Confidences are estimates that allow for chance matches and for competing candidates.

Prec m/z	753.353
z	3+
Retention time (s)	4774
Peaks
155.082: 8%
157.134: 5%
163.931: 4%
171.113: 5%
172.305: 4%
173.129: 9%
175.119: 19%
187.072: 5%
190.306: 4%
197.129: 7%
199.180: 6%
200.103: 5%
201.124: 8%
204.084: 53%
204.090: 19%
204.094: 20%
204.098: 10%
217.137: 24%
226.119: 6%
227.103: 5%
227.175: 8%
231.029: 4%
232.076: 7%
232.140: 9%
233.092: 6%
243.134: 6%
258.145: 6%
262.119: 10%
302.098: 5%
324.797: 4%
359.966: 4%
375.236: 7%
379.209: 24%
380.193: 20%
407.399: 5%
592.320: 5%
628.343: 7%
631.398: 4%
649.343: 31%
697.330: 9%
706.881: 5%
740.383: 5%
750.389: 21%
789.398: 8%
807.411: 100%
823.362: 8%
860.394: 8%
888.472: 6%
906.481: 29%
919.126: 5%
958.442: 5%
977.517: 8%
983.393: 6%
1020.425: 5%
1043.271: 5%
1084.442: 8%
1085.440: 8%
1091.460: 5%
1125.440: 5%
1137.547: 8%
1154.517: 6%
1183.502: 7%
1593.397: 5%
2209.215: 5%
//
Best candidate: GGFPGPQGPYYC[+57.0215]AVGTGNVFGR - 99%
Molecular formula: C102H144N28O29S | Calculated mass: 2257.0375 Da | Matched intensity: 49% | Cleavages seen: 12 of 21 | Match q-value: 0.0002
Peak assignments: 175.119 [y1], 232.140 [y2], 379.209 [y3], 592.320 [y5], 649.343 [y6], 750.389 [y7], 807.411 [y8], 906.481 [y9], 977.517 [y10], 1137.547 [y11], 262.119 [b3], 958.442 [b10], 789.398 [y8-H2O], 888.472 [y9-H2O], 155.082 [int. PG], 171.113 [int. AV], 226.119 [int. PQ], 232.076 [int. C[+57.0215]A], 258.145 [int. VGT], 380.193 [int. PGPQ]

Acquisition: Digestion: trypsin. Measured on Q Exactive.